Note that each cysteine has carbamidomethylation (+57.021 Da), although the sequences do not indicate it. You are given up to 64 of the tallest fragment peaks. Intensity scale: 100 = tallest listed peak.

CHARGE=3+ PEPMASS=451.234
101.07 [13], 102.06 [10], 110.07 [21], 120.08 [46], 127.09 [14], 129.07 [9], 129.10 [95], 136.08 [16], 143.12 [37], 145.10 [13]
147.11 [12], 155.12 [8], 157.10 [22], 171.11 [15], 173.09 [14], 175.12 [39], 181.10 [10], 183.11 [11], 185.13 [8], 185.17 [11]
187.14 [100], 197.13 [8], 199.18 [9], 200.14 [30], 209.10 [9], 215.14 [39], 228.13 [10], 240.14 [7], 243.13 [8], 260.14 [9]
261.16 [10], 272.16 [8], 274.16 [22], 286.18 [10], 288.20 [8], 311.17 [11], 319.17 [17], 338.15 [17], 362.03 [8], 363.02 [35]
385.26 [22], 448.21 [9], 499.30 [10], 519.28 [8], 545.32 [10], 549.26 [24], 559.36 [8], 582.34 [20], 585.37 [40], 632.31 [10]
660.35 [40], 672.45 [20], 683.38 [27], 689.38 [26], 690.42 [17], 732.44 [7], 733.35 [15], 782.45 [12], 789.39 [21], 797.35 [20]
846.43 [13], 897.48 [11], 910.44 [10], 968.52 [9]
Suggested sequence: GVTAIITM(+15.99)TESGR
Reliability: 99%
Modifications: oxidation on M8 | Monoisotopic mass: 1350.6813 Da | Intensity explained: 26% | Backbone bonds with an ion: 7 of 12 | Order not shown by the fragments: G1-V2, T3-I5, T7-M8, S11-G12
Peak labels: {"y1 +R": 175.12, "y3 +SG": 319.17, "y4 +E": 448.21, "y5 +T": 549.26, "y7 +TM(+15.99)": 797.35, "y8 +I": 910.44, "b2 +GV": 157.10, "y7-64": 733.35, "y8-64": 846.43, "b3-18": 240.14, "b4-18": 311.17, "a2": 129.10, "internal-VTA": 272.16, "internal-TAI": 286.18, "imm(E)": 102.06}

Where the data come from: The sample was taken from Enterobacter cloacae. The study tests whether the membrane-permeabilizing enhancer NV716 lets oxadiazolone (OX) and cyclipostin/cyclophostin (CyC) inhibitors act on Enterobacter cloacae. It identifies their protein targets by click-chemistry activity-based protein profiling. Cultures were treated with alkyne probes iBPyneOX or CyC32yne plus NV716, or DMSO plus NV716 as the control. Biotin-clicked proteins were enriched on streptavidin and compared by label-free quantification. Sample conditions: strain: ATCC 23355; material: cell lysate; extract: streptavidin enrichment of click-labelled proteins. Proteins were proteolysed with trypsin. These spectra were measured on Q Exactive Plus. Where isotope peaks gave a fragment's charge, it was converted to its singly charged m/z.